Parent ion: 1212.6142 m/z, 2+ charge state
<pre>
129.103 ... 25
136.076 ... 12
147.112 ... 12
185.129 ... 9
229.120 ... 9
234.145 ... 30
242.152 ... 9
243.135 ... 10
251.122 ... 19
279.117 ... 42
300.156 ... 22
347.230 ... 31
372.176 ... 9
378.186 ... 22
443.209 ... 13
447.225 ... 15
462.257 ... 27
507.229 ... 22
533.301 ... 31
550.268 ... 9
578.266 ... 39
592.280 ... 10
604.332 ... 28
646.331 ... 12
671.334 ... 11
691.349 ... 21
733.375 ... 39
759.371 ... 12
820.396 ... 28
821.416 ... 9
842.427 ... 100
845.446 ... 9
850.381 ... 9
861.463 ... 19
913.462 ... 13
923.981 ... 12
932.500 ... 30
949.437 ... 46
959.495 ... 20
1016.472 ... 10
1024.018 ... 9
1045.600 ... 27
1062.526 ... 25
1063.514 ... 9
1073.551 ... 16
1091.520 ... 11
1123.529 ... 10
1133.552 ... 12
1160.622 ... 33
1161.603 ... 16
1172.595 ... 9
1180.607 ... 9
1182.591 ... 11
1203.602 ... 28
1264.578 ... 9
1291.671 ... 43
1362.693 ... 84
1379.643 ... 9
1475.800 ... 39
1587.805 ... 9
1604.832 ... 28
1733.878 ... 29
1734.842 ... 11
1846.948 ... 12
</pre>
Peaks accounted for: 147.112 is y1 +K, 234.145 is y2 +S, 347.230 is y3 +L, 462.257 is y4 +D, 533.301 is y5 +A, 604.332 is y6 +A, 733.375 is y7 +E, 861.463 is y8 +K, 932.500 is y9 +A, 1045.600 is y10 +I, 1160.622 is y11 +D, 1291.671 is y12 +M, 646.331 is y12^2+, 1362.693 is y13 +A, 1475.800 is y14 +I, 1604.832 is y15 +E, 1733.878 is y16 +E, 1846.948 is y17 +L, 923.981 is y17^2+, 959.495 is y18^2+ +A, 1024.018 is y19^2+ +E, 1073.551 is y20^2+ +V, 279.117 is b2 +MF, 378.186 is b3 +V, 507.229 is b4 +E, 578.266 is b5 +A, 691.349 is b6 +L, 820.396 is b7 +E, 949.437 is b8 +E, 1062.526 is b9 +I, 1133.552 is b10 +A, 1264.578 is b11 +M, 1379.643 is b12 +D, 129.103 is y1-H2O, 1587.805 is y15-NH3, 251.122 is a2, 550.268 is a5, 1203.602 is p-H2O^2+, 185.129 is int AL, 229.120 is int VE, 243.135 is int LE, 300.156 is int VEA, 372.176 is int LEE, 447.225 is int FVEA
Putative peptide: MFVEALEEIAMDIAKEAADLSK, confident
Modified residues: none; Cleavages seen: 20 of 21; Protein: Archaeal histone A (HMmA, Q6M085); Organism: Methanococcus maripaludis

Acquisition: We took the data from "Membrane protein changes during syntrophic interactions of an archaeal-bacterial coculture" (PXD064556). The study's record names Nitratidesulfovibrio vulgaris str. Hildenborough and Methanococcus maripaludis S2. Experimental condition: treatment: monoculture; material: whole cells; medium: CCMA medium, anaerobic, 37 °C; time: stationary phase. The sample was digested using trypsin. Instrument and fragmentation method: Orbitrap Exploris 480, HCD.